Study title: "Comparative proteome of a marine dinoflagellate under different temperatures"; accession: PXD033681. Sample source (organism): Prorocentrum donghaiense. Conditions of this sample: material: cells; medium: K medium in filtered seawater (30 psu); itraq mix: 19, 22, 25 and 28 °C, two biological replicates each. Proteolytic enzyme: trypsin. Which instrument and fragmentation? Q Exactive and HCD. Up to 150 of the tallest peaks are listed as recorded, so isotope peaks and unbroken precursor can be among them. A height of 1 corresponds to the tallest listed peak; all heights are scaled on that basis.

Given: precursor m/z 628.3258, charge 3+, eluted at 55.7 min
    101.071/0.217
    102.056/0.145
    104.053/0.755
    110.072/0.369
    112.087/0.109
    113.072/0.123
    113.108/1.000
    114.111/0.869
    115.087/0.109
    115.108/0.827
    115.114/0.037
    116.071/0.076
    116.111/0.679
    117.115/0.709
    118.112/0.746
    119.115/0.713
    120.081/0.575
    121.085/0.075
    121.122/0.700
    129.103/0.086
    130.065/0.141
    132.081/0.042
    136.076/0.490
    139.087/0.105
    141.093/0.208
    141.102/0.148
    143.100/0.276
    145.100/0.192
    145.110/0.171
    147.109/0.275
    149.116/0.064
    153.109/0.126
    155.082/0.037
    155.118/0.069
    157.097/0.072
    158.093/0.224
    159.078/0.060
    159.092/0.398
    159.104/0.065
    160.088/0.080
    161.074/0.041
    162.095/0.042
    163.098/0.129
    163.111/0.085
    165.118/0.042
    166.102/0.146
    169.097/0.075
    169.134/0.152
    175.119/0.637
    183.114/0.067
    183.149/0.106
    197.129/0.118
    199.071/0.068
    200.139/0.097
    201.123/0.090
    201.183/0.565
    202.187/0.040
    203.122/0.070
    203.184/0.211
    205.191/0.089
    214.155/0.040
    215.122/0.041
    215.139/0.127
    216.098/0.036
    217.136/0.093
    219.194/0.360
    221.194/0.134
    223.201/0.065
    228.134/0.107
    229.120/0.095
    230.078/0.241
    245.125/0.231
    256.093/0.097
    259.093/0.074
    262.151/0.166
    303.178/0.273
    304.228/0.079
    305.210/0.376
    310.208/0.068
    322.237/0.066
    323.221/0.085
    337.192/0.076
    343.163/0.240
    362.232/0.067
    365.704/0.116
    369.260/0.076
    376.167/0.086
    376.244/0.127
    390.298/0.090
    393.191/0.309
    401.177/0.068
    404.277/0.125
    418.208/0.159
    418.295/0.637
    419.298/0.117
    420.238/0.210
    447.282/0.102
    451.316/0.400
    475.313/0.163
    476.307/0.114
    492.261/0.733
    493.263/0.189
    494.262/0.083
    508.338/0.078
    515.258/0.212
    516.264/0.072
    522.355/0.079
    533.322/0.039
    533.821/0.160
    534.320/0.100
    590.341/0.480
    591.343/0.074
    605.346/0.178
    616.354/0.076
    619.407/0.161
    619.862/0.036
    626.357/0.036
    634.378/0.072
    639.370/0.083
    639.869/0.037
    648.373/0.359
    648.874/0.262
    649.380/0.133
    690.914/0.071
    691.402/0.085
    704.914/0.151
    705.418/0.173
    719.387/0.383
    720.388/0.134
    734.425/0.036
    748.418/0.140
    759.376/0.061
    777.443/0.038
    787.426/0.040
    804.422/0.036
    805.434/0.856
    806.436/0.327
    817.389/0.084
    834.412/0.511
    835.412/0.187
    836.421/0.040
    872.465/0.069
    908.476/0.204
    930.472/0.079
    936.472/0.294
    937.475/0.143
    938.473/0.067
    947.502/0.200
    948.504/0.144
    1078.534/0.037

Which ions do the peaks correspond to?
113.11 -> reporter ion; 114.11 -> reporter ion; 805.43 -> b6; 115.11 -> reporter ion; 104.05 -> imm M; 118.11 -> reporter ion; 492.26 -> y4; 119.12 -> reporter ion; 117.12 -> reporter ion; 121.12 -> reporter ion; 116.11 -> reporter ion; 175.12 -> y1; 418.30 -> b1; 834.41 -> y7; 590.34 -> b3; 719.39 -> y6; 806.44 -> b6 13C; 393.19 -> y3; 936.47 -> b7; 303.18 -> y5^2; 343.16 -> internal LDN; 245.13 -> y2-17; 158.09 -> y1-17; 908.48 -> a7; 947.50 -> y8; 493.26 -> y4 13C; 835.41 -> y7 13C; 605.35 -> y5; 262.15 -> y2; 475.31 -> b2; 948.50 -> y8 13C; 937.48 -> b7 13C; 748.42 -> b5; 720.39 -> y6 13C; 419.30 -> b1 13C; 112.09 -> imm R-17; 390.30 -> a1; 376.17 -> y3-17; 691.40 -> b4; 817.39 -> y7-17; 494.26 -> y4 13C2; 930.47 -> y8-17; 591.34 -> b3 13C; 938.47 -> b7 13C2; 787.43 -> b6-18; 836.42 -> y7 13C2; 777.44 -> a6; 1078.53 -> y9; 115.11 -> reporter ion; 216.10 -> internal TGG

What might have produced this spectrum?
(+304.21)-IGN(+0.98)TGGMLDNIVMSR (95%)

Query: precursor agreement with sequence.
The mass error is -2.1 ppm, as the calculated m/z is 628.3271.